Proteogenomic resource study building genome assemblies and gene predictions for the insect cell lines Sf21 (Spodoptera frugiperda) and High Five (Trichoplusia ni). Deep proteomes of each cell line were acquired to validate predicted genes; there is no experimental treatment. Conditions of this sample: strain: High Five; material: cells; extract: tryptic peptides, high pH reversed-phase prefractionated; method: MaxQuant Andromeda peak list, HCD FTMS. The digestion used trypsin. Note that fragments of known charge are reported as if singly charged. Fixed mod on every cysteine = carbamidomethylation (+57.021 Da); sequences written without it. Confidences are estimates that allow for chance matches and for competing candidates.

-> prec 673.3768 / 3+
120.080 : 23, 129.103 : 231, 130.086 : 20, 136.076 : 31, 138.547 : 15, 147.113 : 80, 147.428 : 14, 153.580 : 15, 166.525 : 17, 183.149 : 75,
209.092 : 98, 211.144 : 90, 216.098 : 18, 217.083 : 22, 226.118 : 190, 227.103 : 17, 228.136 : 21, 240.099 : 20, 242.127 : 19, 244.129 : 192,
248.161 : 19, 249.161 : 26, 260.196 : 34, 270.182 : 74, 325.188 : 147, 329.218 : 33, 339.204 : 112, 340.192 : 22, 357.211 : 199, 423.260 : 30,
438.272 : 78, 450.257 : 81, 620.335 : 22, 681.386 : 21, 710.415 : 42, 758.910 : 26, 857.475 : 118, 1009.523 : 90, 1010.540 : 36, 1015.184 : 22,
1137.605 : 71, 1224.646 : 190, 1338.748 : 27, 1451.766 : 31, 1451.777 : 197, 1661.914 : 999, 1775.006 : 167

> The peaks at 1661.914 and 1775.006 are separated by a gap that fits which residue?
With a residue mass of 113.084, leucine or isoleucine (L/I) matches the gap of 113.092.

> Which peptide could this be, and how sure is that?
DKIPINLSKDEIQTYIK [99%]

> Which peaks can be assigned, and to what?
[(147.113, "y1"), (260.196, "y2"), (423.260, "y3"), (1009.523, "y8"), (1137.605, "y9"), (1224.646, "y10"), (1451.777, "y12"), (1661.914, "y14"), (1775.006, "y15"), (244.129, "b2"), (357.211, "b3"), (681.386, "b6"), (129.103, "y1-H2O"), (130.086, "y1-NH3"), (226.118, "b2-H2O"), (227.103, "b2-NH3"), (339.204, "b3-H2O"), (340.192, "b3-NH3"), (329.218, "a3"), (183.149, "internal IP-CO"), (211.144, "internal IP"), (228.136, "internal IN"), (325.188, "internal PIN"), (438.272, "internal IPIN"), (136.076, "imm. Y")]

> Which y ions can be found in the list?
y1, y2, y3, y8, y9, y10, y12, y14 and y15.

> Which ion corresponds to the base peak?
What appears at m/z 1661.914 is y14, namely the last 14 residues (PINLSKDEIQTYIK), charge 1+.

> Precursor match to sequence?
Theoretical m/z = 673.3771, thus error = -0.5 ppm.